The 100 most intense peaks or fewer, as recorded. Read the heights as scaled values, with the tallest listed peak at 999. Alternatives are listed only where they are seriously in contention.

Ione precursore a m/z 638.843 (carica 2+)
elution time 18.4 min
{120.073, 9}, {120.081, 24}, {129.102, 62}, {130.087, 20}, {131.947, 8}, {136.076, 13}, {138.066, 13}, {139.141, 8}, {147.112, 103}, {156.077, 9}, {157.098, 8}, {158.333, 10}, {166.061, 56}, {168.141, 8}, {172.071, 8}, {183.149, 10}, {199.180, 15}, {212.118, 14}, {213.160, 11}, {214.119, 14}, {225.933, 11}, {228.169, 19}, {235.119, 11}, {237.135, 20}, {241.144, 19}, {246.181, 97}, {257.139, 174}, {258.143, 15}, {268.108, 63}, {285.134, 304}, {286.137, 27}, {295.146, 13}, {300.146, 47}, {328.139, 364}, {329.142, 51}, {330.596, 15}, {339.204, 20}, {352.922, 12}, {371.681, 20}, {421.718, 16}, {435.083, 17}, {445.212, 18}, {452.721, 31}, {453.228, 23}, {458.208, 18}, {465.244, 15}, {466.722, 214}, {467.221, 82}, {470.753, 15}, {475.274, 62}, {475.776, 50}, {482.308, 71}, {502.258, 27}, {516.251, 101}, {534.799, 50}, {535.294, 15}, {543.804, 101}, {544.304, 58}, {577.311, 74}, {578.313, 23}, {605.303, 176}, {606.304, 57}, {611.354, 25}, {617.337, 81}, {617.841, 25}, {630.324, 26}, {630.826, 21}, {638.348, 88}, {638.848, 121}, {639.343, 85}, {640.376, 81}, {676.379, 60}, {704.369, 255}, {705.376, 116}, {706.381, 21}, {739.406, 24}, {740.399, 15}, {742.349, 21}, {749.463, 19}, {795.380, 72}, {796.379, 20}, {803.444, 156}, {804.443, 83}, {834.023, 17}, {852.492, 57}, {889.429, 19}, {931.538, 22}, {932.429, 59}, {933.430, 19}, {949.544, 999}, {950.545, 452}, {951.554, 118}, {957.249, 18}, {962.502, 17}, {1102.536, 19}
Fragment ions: {"147.11": "y1 +K", "246.18": "y2 +V", "482.31": "y4 +HV", "611.35": "y5 +E", "739.41": "y6 +Q", "852.49": "y7 +L", "949.54": "y8 +P", "475.27": "y8++", "543.80": "y9++ +H", "328.14": "b2 +(carb)-FH", "795.38": "b6", "932.43": "b7 +H", "466.72": "b7++", "516.25": "b8++ +V", "129.10": "y1-H2O", "130.09": "y1-NH3", "228.17": "y2-H2O", "931.54": "y8-H2O", "534.80": "y9-H2O++", "535.29": "y9-NH3++", "458.21": "b7-NH3++", "300.15": "a2", "630.32": "parent-NH3++", "235.12": "int. HP", "237.14": "int. HV", "339.20": "int. PLQ", "465.24": "int. EHVV", "605.30": "int. PLQEH", "704.37": "int. PLQEHV", "120.08": "immonium F", "329.14": "b2 isotope", "467.22": "b7++ isotope", "475.78": "y8++ isotope", "544.30": "y9++ isotope", "606.30": "int. PLQEH isotope", "630.83": "parent-NH3++ isotope", "705.38": "int. PLQEHV isotope", "706.38": "int. PLQEHV 2nd isotope", "796.38": "b6 isotope", "933.43": "b7 isotope", "950.55": "y8 isotope", "951.55": "y8 2nd isotope"}
Match: (carb)-FHPLQEHVVK
Posterior probability: 99%
Lower-ranked matches: nothing close
PTMs: carbamylation on the N-terminus
Calculated monoisotopic mass: 1275.6724 Da
Cleavages seen: 9 of 9
Measured neutral mass: 1275.671 Da
Residues whose order the peaks leave open: none

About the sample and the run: Origin (species): Homo sapiens. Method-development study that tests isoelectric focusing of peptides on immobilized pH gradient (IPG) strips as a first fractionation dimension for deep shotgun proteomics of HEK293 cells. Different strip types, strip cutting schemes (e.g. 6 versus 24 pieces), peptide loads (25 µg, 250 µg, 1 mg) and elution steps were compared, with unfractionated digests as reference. The sample: run type: fraction series; strain: HEK293; material: cells; fraction: 17. Peptides were produced with trypsin as the protease. Fragmentation: HCD.